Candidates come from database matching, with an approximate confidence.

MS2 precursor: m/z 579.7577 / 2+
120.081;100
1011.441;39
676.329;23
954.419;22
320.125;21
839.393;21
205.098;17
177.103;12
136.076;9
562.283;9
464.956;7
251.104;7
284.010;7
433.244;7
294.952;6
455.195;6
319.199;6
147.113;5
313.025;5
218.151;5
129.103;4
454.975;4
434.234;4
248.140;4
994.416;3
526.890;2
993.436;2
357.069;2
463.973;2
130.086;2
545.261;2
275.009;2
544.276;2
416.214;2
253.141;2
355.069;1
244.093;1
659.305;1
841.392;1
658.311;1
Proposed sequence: FGDYNQ[Deamidated]NTAK
Certainty: 50%
Not ruled out: FGDYNQN[Deamidated]TAK (45%)
These differ only in where the modification sits.
Protein: E3 ubiquitin-protein ligase MYLIP (MYLIP, Q8WY64); Residues: 128-137; Observed mass: 1157.501 Da
Ion assignments under the best match:
120.081;100 (F immonium)
1011.441;39 (y9+)
676.329;23 (y6+)
954.419;22 (y8+)
320.125;21 (b3+)
839.393;21 (y7+)
205.098;17 (b2+)
177.103;12 (a2+)
136.076;9 (Y immonium)
562.283;9 (y5+)
464.956;7 (?)
251.104;7 (?)
284.010;7 (?)
433.244;7 (y4+)
294.952;6 (?)
455.195;6 (?)
319.199;6 (y3+)
147.113;5 (y1+)
313.025;5 (?)
218.151;5 (y2+)
129.103;4 (y1-H2O+)
454.975;4 (?)
434.234;4 (?)
248.140;4 (?)
994.416;3 (y9-NH3+)
526.890;2 (?)
993.436;2 (y9-H2O+)
357.069;2 (?)
463.973;2 (?)
130.086;2 (y1-NH3+)
545.261;2 (y5-NH3+)
275.009;2 (?)
544.276;2 (y5-H2O+)
416.214;2 (y4-NH3+)
253.141;2 (?)
355.069;1 (?)
244.093;1 (internal-NQ[Deamidated])
659.305;1 (y6-NH3+)
841.392;1 (?)
658.311;1 (y6-H2O+)

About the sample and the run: Sampled organism(s): Homo sapiens. For digestion, trypsin was used. The spectra were recorded with HCD fragmentation.